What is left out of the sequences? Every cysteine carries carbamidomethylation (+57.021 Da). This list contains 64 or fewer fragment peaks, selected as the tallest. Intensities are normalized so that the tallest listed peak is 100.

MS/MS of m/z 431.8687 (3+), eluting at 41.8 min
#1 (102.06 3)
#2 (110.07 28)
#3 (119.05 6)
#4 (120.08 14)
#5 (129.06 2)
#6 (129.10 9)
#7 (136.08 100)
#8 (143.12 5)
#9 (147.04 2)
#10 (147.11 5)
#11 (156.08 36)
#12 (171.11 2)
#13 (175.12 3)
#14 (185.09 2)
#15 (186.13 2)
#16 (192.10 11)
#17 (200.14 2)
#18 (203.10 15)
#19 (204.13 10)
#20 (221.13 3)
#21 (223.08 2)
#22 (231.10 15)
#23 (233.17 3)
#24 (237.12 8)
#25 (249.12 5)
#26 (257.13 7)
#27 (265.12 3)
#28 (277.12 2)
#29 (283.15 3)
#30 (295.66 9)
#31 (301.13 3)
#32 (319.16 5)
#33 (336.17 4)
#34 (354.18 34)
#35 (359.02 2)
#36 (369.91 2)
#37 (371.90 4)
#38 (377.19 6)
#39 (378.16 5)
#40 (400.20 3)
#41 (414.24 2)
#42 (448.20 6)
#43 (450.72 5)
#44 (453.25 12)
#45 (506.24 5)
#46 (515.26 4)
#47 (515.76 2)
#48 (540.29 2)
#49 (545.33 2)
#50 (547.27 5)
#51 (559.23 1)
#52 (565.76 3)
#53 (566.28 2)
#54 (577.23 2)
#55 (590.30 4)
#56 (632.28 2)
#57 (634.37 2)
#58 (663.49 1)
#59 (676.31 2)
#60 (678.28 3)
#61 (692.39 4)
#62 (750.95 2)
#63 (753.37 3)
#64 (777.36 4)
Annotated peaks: E immonium (102.06) | H immonium (110.07) | F immonium (120.08) | y2^2 (129.06) | Y immonium (136.08) | y1 (156.08) | TE-CO internal (203.10) | TE internal (231.10) | a2 (237.12) | EF-CO internal (249.12) | y2 (257.13) | b2 (265.12) | EF internal (277.12) | y5^2 (295.66) | YH internal (301.13) | y3-H2O (336.17) | y3 (354.18) | y6^2 (377.19) | TEF internal (378.16) | YHV internal (400.20) | FYH internal (448.20) | y7^2 (450.72) | y4 (453.25) | y8-H2O^2 (506.24) | FYHV internal (547.27) | y9^2 (565.76) | y5 (590.30) | y6 (753.37)
ID: YTEFYHVPTH
ID confidence: 99%
Modifications: none; Explained intensity: 74%; Source protein: PDZ and LIM domain protein 5 (PDLIM5, Q96HC4); Location: 247-256; Measured neutral mass: 1292.584 Da; Order taken from the database: none

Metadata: Species sampled: Homo sapiens. Fragmentation used: HCD.